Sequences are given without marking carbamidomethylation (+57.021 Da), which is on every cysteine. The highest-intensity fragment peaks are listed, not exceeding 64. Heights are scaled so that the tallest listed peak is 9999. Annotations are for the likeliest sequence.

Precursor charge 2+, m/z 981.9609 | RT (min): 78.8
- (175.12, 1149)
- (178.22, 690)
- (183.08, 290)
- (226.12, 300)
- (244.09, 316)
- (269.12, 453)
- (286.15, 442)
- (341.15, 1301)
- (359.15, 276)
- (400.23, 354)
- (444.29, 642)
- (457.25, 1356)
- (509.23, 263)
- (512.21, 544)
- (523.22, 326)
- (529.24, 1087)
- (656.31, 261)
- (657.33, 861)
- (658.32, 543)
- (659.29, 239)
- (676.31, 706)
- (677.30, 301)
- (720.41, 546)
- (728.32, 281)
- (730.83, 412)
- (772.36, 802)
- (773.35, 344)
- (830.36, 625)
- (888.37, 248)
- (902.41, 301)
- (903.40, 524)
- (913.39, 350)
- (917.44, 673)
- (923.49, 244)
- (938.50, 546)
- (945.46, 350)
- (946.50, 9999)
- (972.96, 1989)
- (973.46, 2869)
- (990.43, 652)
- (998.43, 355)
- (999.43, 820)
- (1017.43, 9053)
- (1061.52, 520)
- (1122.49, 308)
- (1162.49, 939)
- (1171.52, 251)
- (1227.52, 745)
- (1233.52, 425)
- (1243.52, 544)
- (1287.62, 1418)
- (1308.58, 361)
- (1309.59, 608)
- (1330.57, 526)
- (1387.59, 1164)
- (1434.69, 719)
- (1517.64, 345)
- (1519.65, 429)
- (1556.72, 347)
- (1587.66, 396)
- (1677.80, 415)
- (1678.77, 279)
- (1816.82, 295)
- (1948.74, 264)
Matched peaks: 175.12 [y1] | 444.29 [y4] | 720.41 [y6] | 946.50 [y8] | 1061.52 [y9] | 1287.62 [y11] | 1434.69 [y12] | 1677.80 [y14] | 917.44 [y15++] | 286.15 [b2] | 529.24 [b4] | 676.31 [b5] | 773.35 [b6] | 902.41 [b7] | 1017.43 [b8] | 1243.52 [b10] | 1519.65 [b12] | 269.12 [b2-NH3] | 512.21 [b4-NH3] | 999.43 [b8-H2O] | 972.96 [precursor-H2O++] | 973.46 [precursor-NH3++] | 244.09 [int. NE]
Hits:
  ERNEFPEDPEFEAVVR [firm, 99%]
Molecular formula: C86H127N23O30; Precursor error: -2.4 ppm; Explained intensity: 64%; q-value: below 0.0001; From protein: Phosphatidylinositol 4-kinase type 2-alpha (PI4K2A, Q9BTU6); Protein's organism: Homo sapiens; Observed mass: 1961.907 Da

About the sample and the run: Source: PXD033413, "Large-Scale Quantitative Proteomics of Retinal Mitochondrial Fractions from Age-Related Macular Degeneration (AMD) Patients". Source species: Homo sapiens. Conditions of this sample: material: retinal pigment epithelium, organelle-enriched fraction; clinical group: no AMD (Minnesota Grading System stage 1). Digestion enzyme: trypsin. The spectra were recorded on Orbitrap Fusion Lumos.